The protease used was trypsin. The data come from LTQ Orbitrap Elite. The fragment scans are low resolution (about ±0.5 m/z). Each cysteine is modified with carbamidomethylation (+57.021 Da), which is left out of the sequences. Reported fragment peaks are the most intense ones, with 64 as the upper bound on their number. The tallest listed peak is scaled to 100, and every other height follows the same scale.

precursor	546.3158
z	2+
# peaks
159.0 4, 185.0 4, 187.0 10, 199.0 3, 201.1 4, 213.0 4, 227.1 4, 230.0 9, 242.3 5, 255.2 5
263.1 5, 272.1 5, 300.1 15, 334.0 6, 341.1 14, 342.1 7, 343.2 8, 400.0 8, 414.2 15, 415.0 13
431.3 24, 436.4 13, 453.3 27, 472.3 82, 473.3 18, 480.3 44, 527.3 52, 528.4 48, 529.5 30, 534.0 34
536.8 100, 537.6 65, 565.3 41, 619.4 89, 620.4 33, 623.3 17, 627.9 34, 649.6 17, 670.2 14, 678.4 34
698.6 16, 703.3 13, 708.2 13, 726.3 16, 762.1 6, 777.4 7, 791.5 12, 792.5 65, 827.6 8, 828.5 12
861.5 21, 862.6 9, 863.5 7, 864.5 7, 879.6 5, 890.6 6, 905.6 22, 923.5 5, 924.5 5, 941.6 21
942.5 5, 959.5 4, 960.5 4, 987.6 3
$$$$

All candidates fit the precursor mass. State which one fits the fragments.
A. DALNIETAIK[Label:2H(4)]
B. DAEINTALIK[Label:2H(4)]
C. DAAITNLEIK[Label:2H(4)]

Chosen: A (DALNIETAIK[Label:2H(4)]). Count of matched b and y ions: 12 for A, 5 for B and 7 for C.

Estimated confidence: 99%
Annotation: y7 at 792.5 | b5 at 527.3 | y5 at 565.3 | y6 at 678.4 | y8(2+) at 453.3 | y8 at 905.6 | b9 at 941.6 | b4 at 414.2 | b3 at 300.1 | y4 at 436.4 | b8 at 828.5 | b2 at 187.0 | b9-17 at 924.5 | b9-18 at 923.5 | b9 M+1 at 942.5 | a2 at 159.0